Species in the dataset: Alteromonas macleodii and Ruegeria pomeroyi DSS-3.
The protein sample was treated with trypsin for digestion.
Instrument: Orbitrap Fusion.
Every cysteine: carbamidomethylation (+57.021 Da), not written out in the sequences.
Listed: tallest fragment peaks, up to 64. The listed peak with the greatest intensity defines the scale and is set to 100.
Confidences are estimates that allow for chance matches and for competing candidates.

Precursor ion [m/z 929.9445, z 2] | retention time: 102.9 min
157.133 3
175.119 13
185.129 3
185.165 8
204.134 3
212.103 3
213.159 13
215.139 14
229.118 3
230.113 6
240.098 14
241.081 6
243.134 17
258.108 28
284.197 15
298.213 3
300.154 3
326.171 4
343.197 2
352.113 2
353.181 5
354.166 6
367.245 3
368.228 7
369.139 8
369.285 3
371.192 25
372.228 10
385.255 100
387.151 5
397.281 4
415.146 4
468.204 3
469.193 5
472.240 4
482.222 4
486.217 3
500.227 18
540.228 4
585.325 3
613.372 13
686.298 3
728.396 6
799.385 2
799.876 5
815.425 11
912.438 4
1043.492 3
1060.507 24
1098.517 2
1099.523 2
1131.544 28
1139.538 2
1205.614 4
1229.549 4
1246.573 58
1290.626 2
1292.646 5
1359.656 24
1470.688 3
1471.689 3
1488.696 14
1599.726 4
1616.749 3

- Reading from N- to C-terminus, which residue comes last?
  Arginine [R].

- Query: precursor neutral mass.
  With 1.00728 as the proton mass, (m/z − 1.00728) × 2 = 1857.874 Da.

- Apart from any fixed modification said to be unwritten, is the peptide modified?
  Nope.

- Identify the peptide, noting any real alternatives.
  LEQEIDAMNSDLDPLR [99%]

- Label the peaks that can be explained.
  [(385.255, "y3"), (1246.573, "y11"), (258.108, "int. EQ"), (1131.544, "y10"), (371.192, "b3"), (1060.507, "y9"), (1359.656, "y12"), (243.134, "b2"), (215.139, "a2"), (240.098, "int. EQ-H2O"), (1488.696, "y13"), (175.119, "y1"), (613.372, "y5"), (815.425, "y7"), (369.139, "int. EQE-H2O"), (368.228, "y3-NH3"), (354.166, "b3-NH3"), (728.396, "y6"), (230.113, "int. EQ-CO"), (799.876, "y14-H2O²⁺"), (387.151, "int. EQE"), (353.181, "b3-H2O"), (1229.549, "y11-NH3"), (912.438, "y8-NH3"), (1599.726, "y14-NH3"), (482.222, "b4-H2O"), (326.171, "int. LDP"), (1616.749, "y14"), (486.217, "int. QEID"), (229.118, "int. ID"), (300.154, "int. IDA"), (1471.689, "y13-H2O M+1"), (367.245, "y3-H2O"), (1470.688, "y13-H2O"), (799.385, "b7"), (343.197, "a3")]

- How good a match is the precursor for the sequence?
  That is an error of -1.8 ppm, since the calculated m/z is 929.9462.

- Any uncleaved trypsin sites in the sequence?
  Missed cleavages: none.